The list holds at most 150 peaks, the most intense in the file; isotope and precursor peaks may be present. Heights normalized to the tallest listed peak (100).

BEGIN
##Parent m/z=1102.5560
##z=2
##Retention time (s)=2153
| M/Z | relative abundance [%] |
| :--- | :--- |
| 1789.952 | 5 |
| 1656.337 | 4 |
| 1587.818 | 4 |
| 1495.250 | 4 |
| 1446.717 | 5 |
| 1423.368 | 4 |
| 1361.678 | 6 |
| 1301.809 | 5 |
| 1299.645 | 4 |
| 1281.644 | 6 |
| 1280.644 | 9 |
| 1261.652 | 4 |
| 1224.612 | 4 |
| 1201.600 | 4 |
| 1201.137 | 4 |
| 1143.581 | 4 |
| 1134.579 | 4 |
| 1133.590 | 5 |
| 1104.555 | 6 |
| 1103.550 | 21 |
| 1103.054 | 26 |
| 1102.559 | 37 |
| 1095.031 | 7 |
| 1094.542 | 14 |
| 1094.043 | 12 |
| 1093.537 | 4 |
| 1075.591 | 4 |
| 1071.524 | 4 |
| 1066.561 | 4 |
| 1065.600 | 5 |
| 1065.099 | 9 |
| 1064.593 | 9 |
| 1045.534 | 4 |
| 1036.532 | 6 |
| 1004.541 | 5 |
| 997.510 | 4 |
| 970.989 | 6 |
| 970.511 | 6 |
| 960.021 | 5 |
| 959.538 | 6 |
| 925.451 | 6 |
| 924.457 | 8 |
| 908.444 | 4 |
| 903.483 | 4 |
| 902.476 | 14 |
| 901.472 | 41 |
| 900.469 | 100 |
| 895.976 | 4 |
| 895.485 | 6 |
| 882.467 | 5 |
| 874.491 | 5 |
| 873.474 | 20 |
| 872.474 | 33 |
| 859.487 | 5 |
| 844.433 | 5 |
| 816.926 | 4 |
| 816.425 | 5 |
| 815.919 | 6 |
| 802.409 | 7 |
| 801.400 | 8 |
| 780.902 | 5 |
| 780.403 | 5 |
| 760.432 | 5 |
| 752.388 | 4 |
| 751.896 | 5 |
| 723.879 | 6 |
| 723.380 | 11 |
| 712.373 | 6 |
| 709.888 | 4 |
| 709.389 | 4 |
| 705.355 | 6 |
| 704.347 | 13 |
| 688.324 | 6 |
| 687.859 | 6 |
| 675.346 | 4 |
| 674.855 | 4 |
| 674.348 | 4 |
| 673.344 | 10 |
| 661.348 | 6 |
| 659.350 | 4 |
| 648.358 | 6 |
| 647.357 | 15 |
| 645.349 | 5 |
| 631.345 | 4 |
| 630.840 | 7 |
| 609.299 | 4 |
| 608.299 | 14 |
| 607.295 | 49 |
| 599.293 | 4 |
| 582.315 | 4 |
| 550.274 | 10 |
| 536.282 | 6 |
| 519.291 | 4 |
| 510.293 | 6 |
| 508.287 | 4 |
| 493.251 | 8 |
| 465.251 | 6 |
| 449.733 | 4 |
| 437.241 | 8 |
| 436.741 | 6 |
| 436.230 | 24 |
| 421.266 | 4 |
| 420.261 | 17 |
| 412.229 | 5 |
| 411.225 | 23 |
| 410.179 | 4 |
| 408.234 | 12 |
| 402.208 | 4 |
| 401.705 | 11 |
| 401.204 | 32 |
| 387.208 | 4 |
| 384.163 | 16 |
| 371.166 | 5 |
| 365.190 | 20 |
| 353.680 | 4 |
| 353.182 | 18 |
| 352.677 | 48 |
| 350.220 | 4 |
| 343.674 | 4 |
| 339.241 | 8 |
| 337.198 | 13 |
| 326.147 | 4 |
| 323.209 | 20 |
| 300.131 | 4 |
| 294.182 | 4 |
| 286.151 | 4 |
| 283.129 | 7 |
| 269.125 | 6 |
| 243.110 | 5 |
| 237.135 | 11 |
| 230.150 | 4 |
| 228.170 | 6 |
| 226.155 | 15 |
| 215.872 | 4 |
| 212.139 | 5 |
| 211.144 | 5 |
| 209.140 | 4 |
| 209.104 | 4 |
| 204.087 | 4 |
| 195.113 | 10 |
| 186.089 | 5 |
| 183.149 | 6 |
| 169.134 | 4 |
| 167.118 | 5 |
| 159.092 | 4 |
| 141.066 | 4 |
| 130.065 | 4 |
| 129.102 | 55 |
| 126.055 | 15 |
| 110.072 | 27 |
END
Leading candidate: KLNYKVEEEFPDLSKHNN
Estimated confidence: probable
Elemental formula: C98H150N26O32
Calculated mass: 2203.0909 Da
Precursor mass error: +2.9 ppm
Explained intensity: 16%
Stretches of unproven order: K1-Y4, K5-E8, P11-D12, S14-K15, H16-N17
Marked peaks:
110.072 imm. H
384.163 y3
519.291 b4
599.293 y5
712.373 y6
924.457 y8
970.511 b16-H2O++
970.989 b16-NH3++
1004.541 b8
1036.532 b17++
1071.524 y9
1093.537 precursor-H2O++
1094.043 precursor-NH3++
1094.542 precursor-NH3++ iso1
1102.559 precursor++
1103.054 precursor++ iso1
1103.550 precursor++ iso2
1133.590 b9
1280.644 b10
1281.644 b10 iso1
1587.818 b13-H2O

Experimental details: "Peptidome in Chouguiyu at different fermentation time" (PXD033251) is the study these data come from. The sample was obtained from Siniperca chuatsi. Sample details: material: fermented fish (Chouguiyu); treatment: spontaneous fermentation; time: 8 days fermentation; extract: peptide extract (0.01 M HCl, ethanol deproteinised). Peptides analyzed as is, no protease digest. Instrument and fragmentation method: Q Exactive HF, HCD.